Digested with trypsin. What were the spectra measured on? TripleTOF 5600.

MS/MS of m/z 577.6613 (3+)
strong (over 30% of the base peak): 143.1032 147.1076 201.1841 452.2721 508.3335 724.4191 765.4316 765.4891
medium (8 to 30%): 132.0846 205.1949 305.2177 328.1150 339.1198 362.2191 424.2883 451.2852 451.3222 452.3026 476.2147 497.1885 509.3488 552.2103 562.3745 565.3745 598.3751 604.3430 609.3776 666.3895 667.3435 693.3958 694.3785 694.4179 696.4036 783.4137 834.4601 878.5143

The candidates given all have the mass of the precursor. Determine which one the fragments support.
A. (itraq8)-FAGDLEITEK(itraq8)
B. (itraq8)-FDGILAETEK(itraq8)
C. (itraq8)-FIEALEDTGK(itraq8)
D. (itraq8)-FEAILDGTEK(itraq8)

C - (itraq8)-FIEALEDTGK(itraq8). Matched b and y ions stand at 2 for A, 2 for B, 9 for C and 4 for D.

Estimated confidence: confident, 99%
Interpreted peaks: 452.2721: b1 | 765.4316: b4 | 508.3335: y2 | 724.4191: y4 | 424.2883: a1 | 565.3745: b2 | 609.3776: y3 | 451.3222: y1 | 666.3895: a3 | 694.4179: b3 | 878.5143: b5